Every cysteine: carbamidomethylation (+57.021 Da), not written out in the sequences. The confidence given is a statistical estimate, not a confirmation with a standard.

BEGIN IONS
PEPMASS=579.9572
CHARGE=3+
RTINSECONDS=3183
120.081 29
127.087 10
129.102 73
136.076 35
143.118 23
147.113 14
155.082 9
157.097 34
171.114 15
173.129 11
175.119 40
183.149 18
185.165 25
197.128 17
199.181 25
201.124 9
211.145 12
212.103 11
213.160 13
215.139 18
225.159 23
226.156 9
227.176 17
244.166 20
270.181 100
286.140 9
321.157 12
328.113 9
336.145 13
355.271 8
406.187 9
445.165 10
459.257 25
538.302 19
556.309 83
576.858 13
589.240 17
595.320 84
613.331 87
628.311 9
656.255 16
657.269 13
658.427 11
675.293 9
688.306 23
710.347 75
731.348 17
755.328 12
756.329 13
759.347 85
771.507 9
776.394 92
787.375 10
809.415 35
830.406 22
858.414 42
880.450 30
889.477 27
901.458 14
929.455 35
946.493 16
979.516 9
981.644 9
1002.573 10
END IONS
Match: MGREDVAVAVDGSLYR
Assignment confidence: 99%
Modifications: none
Elemental formula: C73H120N22O25S
Calculated monoisotopic mass: 1736.8516 Da
Intensity explained: 42%
Cleavages seen: 9 of 15
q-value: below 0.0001
Protein's organism: Dreissena polymorpha
Order not fixed by the main ion series: M1-D5, S13-Y15
What each peak is: y1 at 175.119, y4 at 538.302, y5 at 595.320, y6 at 710.347, y7 at 809.415, y8 at 880.450, y9 at 979.516, b5 at 589.240, b6 at 688.306, b7 at 759.347, b8 at 858.414, b9 at 929.455, y2-NH3 at 321.157, b6-NH3²⁺ at 336.145, a7 at 731.348, a9 at 901.458, int. VAV at 270.181, int. DVA at 286.140, imm(Y) at 136.076

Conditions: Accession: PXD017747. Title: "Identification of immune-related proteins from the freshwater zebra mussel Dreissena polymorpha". The sample was prepared from Dreissena polymorpha. Cleaved with trypsin. The instrument used was Q Exactive HF.